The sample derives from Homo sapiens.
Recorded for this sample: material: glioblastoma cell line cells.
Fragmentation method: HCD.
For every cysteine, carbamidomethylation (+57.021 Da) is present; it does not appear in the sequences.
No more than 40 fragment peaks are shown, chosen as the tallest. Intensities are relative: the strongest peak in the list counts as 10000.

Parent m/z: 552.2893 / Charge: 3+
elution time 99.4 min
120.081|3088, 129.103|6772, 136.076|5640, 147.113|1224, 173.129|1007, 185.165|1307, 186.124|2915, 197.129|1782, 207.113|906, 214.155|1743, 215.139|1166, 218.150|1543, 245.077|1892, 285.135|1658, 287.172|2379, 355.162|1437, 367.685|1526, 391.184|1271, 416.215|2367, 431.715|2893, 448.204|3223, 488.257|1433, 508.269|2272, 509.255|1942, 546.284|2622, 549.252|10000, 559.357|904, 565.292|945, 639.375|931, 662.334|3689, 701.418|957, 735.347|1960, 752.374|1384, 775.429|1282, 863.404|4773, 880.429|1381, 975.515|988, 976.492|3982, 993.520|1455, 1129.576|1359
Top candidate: QIFHPEQLITGKED
Match probability: 50%
Also possible: QLFHPEQLITGKED, 50%
Leucine and isoleucine cannot be told apart here.
Labelled peaks for the leading candidate:
ion	m/z
Imm-F	120.081
int. GK	186.124
int. IT-H2O	197.129
a2	214.155
int. IT	215.139
y2-H2O	245.077
int. FH	285.135
int. TGK	287.172
int. PEQ	355.162
b6-H2O(2+)	367.685
y3	391.184
int. TGKE	416.215
b7-H2O(2+)	431.715
y4	448.204
b8-H2O(2+)	488.257
b4-H2O	508.269
b4-NH3	509.255
prec-H2O(3+)	546.284
y5	549.252
y10(2+)	565.292
y6	662.334
b6-NH3	735.347
b6	752.374
y7	775.429
b7-NH3	863.404
b7	880.429
b8-H2O	975.515
b8-NH3	976.492
b8	993.520
y10	1129.576